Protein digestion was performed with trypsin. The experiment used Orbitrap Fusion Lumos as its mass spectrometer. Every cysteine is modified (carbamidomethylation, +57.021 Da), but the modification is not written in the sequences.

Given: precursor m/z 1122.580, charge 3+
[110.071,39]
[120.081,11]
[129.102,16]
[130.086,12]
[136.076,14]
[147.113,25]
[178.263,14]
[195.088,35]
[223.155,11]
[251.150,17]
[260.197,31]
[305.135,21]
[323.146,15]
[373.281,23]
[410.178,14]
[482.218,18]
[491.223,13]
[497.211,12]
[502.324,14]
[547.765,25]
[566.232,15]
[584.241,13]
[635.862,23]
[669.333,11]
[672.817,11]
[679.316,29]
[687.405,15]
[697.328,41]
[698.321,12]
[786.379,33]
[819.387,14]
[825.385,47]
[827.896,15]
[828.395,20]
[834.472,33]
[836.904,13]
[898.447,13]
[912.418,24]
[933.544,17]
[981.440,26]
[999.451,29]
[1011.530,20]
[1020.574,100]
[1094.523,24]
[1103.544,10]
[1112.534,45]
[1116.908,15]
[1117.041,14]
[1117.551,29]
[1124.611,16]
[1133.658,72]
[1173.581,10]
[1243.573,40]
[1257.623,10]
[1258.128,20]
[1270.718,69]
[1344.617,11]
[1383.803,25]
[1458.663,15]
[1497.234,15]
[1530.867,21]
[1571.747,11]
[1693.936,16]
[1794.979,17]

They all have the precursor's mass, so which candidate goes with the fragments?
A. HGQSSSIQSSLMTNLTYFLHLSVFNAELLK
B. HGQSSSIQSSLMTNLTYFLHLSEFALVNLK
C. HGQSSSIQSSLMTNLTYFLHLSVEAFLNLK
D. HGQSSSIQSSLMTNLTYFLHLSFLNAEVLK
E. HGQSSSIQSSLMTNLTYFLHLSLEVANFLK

Candidate A, HGQSSSIQSSLMTNLTYFLHLSVFNAELLK.

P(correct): 99%
Peak annotations: 110.07 is Imm-H, 120.08 is Imm-F, 129.10 is y1-H2O, 130.09 is y1-NH3, 136.08 is Imm-Y, 147.11 is y1, 195.09 is b2, 223.16 is internal LH-CO, 251.15 is internal LH, 260.20 is y2, 305.14 is b3-H2O, 323.15 is b3, 373.28 is y3, 410.18 is b4, 491.22 is b10-H2O^2, 497.21 is b5, 502.32 is y4, 547.77 is b11-H2O^2, 566.23 is b6-H2O, 584.24 is b6, 635.86 is y11^2, 669.33 is a7, 672.82 is b13^2, 679.32 is b7-H2O, 687.41 is y6, 697.33 is b7, 786.38 is b15^2, 825.39 is b8, 827.90 is b16-H2O^2, 828.40 is b16-NH3^2, 834.47 is y7, 836.90 is b16^2, 912.42 is b9, 933.54 is y8, 981.44 is b10-H2O, 999.45 is b10, 1020.57 is y9, 1094.52 is b11-H2O, 1112.53 is b11, 1116.91 is prec-NH3^3, 1117.04 is b20^2, 1117.55 is b20^2 isotope, 1133.66 is y10, 1173.58 is b21^2, 1243.57 is b12, 1257.62 is b23-H2O^2, 1258.13 is b23-NH3^2, 1270.72 is y11, 1344.62 is b13, 1383.80 is y12, 1458.66 is b14, 1497.23 is b27^2, 1530.87 is y13, 1571.75 is b15, 1693.94 is y14, 1794.98 is y15